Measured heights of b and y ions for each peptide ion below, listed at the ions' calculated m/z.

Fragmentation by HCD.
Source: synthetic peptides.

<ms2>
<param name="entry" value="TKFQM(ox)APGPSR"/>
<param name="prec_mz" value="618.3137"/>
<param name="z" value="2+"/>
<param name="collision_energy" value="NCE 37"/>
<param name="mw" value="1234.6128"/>
<m_z>175.12 230.15 257.14 262.15 292.66 359.20 377.22 416.23 430.21 503.74 505.28 513.28 567.79 584.32 652.31 723.35 731.35 859.41 877.42 1006.48</m_z>
<h>119 488 23 16 5 209 272 110 20 10 26 1000 130 529 10 25 295 244 12 410</h>
<label>"y1+" "b2+" "y5++" "y2+" "y6++" "y3+" "b3+" "y4+" "y8++" "y9++" "b4+" "y5+" "y10++" "y6+" "b5+" "b6+" "y7+" "y8+" "b8+" "y9+"</label>
</ms2>

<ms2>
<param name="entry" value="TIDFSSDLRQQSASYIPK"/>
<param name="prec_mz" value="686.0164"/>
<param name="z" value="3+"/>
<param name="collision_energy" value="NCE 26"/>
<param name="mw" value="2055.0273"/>
<m_z>147.11 215.14 244.17 330.17 357.25 477.23 564.27 607.34 645.86 703.38 746.89 765.41 790.41 863.94 893.47 921.46 978.00</m_z>
<h>15 169 169 105 15 6 5 5 69 23 71 15 186 178 15 1000 13</h>
<label>"y1+" "b2+" "y2+" "b3+" "y3+" "b4+" "b5+" "y5+" "y11++" "y12++" "y13++" "y7+" "y14++" "y15++" "y8+" "y16++" "y17++"</label>
</ms2>

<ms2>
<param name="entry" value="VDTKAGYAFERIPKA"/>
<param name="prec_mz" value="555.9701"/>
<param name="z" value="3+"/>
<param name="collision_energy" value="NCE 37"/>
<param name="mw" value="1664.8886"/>
<m_z>215.10 218.15 258.14 315.20 316.15 547.80 576.31 584.39 611.83 619.81 675.88 713.43 726.40 783.92 860.50 931.54 1151.62 1222.66</m_z>
<h>772 363 418 890 179 437 499 212 520 317 385 356 271 185 1000 802 594 390</h>
<label>"b2+" "y2+" "b5++" "y3+" "b3+" "y9++" "y10++" "y5+" "y11++" "b11++" "y12++" "y6+" "y13++" "y14++" "y7+" "y8+" "y10+" "y11+"</label>
</ms2>

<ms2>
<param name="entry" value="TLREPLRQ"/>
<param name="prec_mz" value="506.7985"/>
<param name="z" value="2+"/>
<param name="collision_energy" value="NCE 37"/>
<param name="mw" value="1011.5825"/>
<m_z>147.08 215.14 250.65 257.16 299.17 303.18 355.71 371.24 399.73 416.26 433.76 456.27 500.28 513.31 597.34 642.36 710.42</m_z>
<h>302 218 33 10 88 71 15 253 97 44 669 149 419 1000 137 468 434</h>
<label>"y1+" "b2+" "b4++" "y4++" "b5++" "y2+" "b6++" "b3+" "y6++" "y3+" "b7++" "y7++" "b4+" "y4+" "b5+" "y5+" "b6+"</label>
</ms2>

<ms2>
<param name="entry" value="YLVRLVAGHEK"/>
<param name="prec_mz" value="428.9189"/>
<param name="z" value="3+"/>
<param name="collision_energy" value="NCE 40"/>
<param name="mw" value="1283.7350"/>
<m_z>147.11 207.11 235.62 276.16 277.15 413.21 470.24 504.80 505.30 532.32 541.27 561.34 640.34 753.43</m_z>
<h>1000 144 62 269 120 198 200 362 135 195 255 235 127 78</h>
<label>"y1+" "y3++" "y4++" "y2+" "b2+" "y3+" "y4+" "y9++" "b9++" "b4+" "y5+" "y10++" "y6+" "y7+"</label>
</ms2>

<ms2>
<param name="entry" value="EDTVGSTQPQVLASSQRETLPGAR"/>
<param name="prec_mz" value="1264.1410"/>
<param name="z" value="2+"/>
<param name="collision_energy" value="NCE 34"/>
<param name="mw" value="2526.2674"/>
<m_z>175.12 346.12 400.23 513.31 614.36 743.40 855.47 919.50 1013.54 1042.05 1091.58 1142.11 1199.62 1255.62</m_z>
<h>195 84 247 56 135 67 123 58 28 43 34 605 70 1000</h>
<label>"y1+" "b3+" "y4+" "y5+" "y6+" "y7+" "y16++" "y17++" "y19++" "y20++" "y21++" "y22++" "y23++" "b12+"</label>
</ms2>

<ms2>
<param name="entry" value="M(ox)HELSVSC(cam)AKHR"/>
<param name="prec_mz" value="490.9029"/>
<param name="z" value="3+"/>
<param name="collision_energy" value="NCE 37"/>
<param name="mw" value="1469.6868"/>
<m_z>175.12 220.64 285.10 312.18 336.17 379.69 414.14 429.22 440.27 472.74 511.31 527.23 529.28 593.80 614.26 662.33 671.34 713.33 758.37 857.44 944.47 1057.56</m_z>
<h>733 47 377 451 162 372 281 103 437 227 655 135 172 148 185 51 489 62 1000 118 298 84</h>
<label>"y1+" "y3++" "b2+" "y2+" "y5++" "y6++" "b3+" "y7++" "y3+" "y8++" "y4+" "b4+" "y9++" "y10++" "b5+" "y11++" "y5+" "b6+" "y6+" "y7+" "y8+" "y9+"</label>
</ms2>

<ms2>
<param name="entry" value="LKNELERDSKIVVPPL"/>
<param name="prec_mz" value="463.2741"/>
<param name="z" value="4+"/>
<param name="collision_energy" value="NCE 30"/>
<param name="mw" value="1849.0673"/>
<m_z>132.10 229.15 242.19 326.21 356.23 375.23 405.22 442.25 475.94 485.27 498.96 499.77 508.96 541.31 543.28 573.66 607.33 663.87 713.41 727.40 747.93 762.94 811.47 998.53</m_z>
<h>138 464 158 207 31 24 14 19 314 28 247 54 1000 296 29 34 152 248 268 20 21 79 31 13</h>
<label>"y1+" "y2+" "b2+" "y3+" "b3+" "y10+++" "b10+++" "b7++" "b12+++" "b4+" "y13+++" "b8++" "b13+++" "b14+++" "b9++" "b15+++" "b10++" "b11++" "b12++" "b6+" "y13++" "b13++" "b14++" "b8+"</label>
</ms2>